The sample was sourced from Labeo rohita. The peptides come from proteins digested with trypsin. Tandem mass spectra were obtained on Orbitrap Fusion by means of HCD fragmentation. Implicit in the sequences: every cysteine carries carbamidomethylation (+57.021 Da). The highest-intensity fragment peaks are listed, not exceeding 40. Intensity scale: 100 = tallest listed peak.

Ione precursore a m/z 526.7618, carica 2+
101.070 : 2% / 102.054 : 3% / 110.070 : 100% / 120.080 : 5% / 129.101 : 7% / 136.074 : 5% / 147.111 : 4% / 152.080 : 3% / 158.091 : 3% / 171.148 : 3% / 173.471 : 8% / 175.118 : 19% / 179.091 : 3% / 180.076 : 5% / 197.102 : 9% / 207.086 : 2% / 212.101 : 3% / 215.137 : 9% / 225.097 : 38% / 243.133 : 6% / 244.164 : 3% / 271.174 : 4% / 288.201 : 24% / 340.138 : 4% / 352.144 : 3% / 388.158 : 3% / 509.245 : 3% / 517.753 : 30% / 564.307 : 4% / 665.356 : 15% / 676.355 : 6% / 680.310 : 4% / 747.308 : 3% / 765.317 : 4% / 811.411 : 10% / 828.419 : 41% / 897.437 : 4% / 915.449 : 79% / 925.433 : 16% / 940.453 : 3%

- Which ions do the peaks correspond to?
  Imm-H = 110.070, y_7 = 915.449, y_6 = 828.419, b_2 = 225.097, precursor-H2O 2+ = 517.753, y_2 = 288.201, y_1 = 175.118, y_5 = 665.356, a_2 = 197.102, int. EL-CO = 215.137, int. EL = 243.133, Imm-F = 120.080, Imm-Y = 136.074, y_2-NH3 = 271.174, b_6 = 765.317, y_7-H2O = 897.437, y_4 = 564.307, b_6-H2O = 747.308, Imm-E = 102.054, b_3 = 388.158, y_1-NH3 = 158.091, b_2-H2O = 207.086

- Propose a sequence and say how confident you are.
  #1 HSYTFELR | 99%

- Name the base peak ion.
  m/z 110.070, ion Imm-H, the immonium ion of histidine.

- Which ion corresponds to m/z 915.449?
  At m/z 915.449: y_7, corresponding to the last 7 residues (SYTFELR), charge 1+.